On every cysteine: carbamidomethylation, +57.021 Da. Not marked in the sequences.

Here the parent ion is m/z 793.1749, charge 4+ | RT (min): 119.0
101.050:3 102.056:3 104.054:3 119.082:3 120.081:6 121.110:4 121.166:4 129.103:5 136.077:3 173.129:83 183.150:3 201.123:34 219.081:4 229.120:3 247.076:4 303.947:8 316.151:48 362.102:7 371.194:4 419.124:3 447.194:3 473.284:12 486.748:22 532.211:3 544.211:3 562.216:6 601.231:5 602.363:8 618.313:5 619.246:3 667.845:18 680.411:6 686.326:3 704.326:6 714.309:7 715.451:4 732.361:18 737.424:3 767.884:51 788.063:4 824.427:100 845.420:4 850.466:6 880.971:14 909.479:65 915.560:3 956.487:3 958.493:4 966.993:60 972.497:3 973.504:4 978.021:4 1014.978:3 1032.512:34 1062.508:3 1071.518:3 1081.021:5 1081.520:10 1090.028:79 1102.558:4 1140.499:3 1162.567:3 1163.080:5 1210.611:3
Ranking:
1. ERVEAFLGAELCQEAHSTILSILGQAAKK | 90%
PTMs: only the fixed ones | Theoretical neutral mass: 3168.6601 Da | Intensity explained: 9% | Bonds covered: 9 of 28 | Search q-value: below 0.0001 | From protein: Glutathione S-transferase theta-2 (Gstt2, Q61133) | Residues: 195-223 | Protein's organism: Mus musculus
Peak labels:
101.050 3 n/a
102.056 3 a1+
104.054 3 n/a
119.082 3 n/a
120.081 6 imm F
121.110 4 n/a
121.166 4 n/a
129.103 5 y1-H2O+
136.077 3 n/a
173.129 83 n/a
183.150 3 n/a
201.123 34 n/a
219.081 4 n/a
229.120 3 n/a
247.076 4 n/a
303.947 8 n/a
316.151 48 n/a
362.102 7 n/a
371.194 4 n/a
419.124 3 n/a
447.194 3 n/a
473.284 12 n/a
486.748 22 n/a
532.211 3 n/a
544.211 3 n/a
562.216 6 n/a
601.231 5 n/a
602.363 8 y6+
618.313 5 n/a
619.246 3 n/a
667.845 18 n/a
680.411 6 n/a
686.326 3 n/a
704.326 6 n/a
714.309 7 n/a
715.451 4 y7+
732.361 18 b6+
737.424 3 n/a
767.884 51 n/a
788.063 4 n/a
824.427 100 n/a
845.420 4 n/a
850.466 6 n/a
880.971 14 n/a
909.479 65 n/a
915.560 3 y9+
956.487 3 b9-NH3+
958.493 4 n/a
966.993 60 n/a
972.497 3 n/a
973.504 4 b9+
978.021 4 y18++
1014.978 3 b18++
1032.512 34 n/a
1062.508 3 b19-H2O++
1071.518 3 b19++
1081.021 5 n/a
1081.520 10 n/a
1090.028 79 n/a
1102.558 4 b10+
1140.499 3 n/a
1162.567 3 b21-H2O++
1163.080 5 b21-NH3++
1210.611 3 n/a
Probable second peptide in the scan: SLDMDGIIAEVRAQYEDIANR (3+, m/z 793.73): b2+ 201.123, b3+ 316.151, b4+ 447.194, y4+ 473.284, b5+ 562.216

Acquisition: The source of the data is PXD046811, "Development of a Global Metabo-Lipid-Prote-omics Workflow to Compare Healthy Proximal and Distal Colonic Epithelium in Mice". Taxon: Mus musculus. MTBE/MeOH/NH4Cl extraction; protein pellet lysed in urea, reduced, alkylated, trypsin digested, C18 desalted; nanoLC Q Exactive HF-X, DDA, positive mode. Conditions of this sample: genotype: wild type; health: healthy. The protease used was trypsin. MS2 spectra: HCD, acquired on Q Exactive HF-X.